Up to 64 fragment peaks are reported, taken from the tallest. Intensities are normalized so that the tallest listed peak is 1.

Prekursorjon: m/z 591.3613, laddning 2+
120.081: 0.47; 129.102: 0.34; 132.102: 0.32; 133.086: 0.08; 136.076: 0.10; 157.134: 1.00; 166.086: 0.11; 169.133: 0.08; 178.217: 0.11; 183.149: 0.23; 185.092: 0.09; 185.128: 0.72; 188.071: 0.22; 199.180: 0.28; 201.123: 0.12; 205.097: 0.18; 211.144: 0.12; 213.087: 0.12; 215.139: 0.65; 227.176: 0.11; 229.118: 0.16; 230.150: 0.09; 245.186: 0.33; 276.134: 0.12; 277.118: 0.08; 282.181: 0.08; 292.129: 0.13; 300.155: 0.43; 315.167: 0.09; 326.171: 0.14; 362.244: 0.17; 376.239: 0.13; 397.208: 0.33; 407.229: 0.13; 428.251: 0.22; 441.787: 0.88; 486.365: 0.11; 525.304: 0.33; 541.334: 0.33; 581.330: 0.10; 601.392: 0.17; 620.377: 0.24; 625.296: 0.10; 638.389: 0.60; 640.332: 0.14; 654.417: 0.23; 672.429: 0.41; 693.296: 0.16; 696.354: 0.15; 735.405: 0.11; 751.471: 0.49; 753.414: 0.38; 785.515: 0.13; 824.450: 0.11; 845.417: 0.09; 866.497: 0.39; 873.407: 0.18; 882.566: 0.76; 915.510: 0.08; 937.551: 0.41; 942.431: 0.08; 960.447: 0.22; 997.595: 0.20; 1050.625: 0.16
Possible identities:
- ALDPLADKILI [near certain, 99%]
Modifications: none
Chemical formula: C55H96N12O16
Monoisotopic mass: 1180.7067 Da
Explained intensity: 57%
Bonds covered: 9 of 10
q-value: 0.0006
Source protein: Cardiolipin synthase (CMP-forming) (CRLS1, Q9UJA2)
Position in protein: 167-177
Protein's organism: Homo sapiens
Observed mass: 1180.708 Da
What each peak is:
a2	157.134
y8(2+)	441.787
y8	882.566
b2	185.128
PLADKI internal	638.389
b3	300.155
y6	672.429
b4	397.208
y2	245.186
PLADK internal	525.304
y1	132.102
PL-CO internal	183.149
y6-H2O	654.417
LADK internal	428.251
y9	997.595
y5	601.392
LD internal	229.118
b10	1050.625
b7	696.354
LDP internal	326.171
y7	785.515
PL internal	211.144
DP internal	213.087
LD-CO internal	201.123
b8	824.450
y4	486.365
y2-H2O	227.176
b6	581.330
DP-CO internal	185.092
ADK internal	315.167
PLA internal	282.181

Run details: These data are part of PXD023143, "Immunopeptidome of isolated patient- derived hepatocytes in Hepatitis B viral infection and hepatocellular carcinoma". The sample was sourced from Homo sapiens. Recorded for this sample: extract: HLA-I bound peptides (immunoprecipitation). Protease treatment was omitted before the peptides were measured. Acquisition: HCD on Orbitrap Fusion Lumos.